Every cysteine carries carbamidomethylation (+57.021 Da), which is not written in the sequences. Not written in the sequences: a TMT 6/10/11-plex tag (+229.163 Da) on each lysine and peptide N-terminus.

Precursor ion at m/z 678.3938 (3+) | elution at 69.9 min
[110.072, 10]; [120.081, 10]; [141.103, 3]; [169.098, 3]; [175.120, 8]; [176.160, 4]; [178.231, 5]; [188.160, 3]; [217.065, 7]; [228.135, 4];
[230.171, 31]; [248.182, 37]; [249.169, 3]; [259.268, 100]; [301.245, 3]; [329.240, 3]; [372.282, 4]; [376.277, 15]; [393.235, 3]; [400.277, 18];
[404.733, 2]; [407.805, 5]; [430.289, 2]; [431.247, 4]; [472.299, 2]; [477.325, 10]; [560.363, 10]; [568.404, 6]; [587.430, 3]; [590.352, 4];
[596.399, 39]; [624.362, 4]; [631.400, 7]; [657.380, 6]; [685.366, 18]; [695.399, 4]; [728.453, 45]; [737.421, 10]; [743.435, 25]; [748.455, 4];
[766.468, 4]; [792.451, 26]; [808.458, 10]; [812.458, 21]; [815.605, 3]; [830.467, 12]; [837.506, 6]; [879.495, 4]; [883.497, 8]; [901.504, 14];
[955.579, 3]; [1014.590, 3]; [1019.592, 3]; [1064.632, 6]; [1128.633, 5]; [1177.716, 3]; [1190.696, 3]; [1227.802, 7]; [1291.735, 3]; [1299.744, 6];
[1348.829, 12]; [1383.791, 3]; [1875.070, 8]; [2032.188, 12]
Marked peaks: 230.171 -> cleaved tag, 372.282 -> a2, 376.277 -> y1, 400.277 -> b2, 477.325 -> y2, 560.363 -> y3-CH4SO, 568.404 -> a4, 596.399 -> b4, 624.362 -> y3, 631.400 -> y4-CH4SO, 695.399 -> y4, 728.453 -> y5-CH4SO, 743.435 -> b5, 766.468 -> b6-CH4SO, 792.451 -> y5, 812.458 -> b6-H2O, 830.467 -> b6, 837.506 -> b7-CH4SO, 883.497 -> b7-H2O, 901.504 -> b7, 955.579 -> y7-CH4SO, 1014.590 -> b8, 1064.632 -> b9-CH4SO, 1128.633 -> b9, 1177.716 -> b10-CH4SO
Proposed sequence: GLPVM[Oxidation]SAINLPAM[Oxidation]TK (0.90)
Modifications: oxidation on M5 and oxidation on M13 | Calculated monoisotopic mass: 2032.1467 Da | Error: +6.3 ppm | Matched intensity: 49% | Bond coverage: 12 of 14 | Neutral mass: 2032.160 Da | Order taken from the database: G1-L2, P3-V4

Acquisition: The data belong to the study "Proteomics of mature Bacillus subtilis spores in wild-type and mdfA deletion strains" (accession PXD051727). Species sampled: Bacillus subtilis PY79. Sample details: strain: PY79; material: mature spores; extract: high pH reversed-phase peptide fraction; fraction: 7. Protease: trypsin. Measurements were performed with Orbitrap Fusion as the instrument.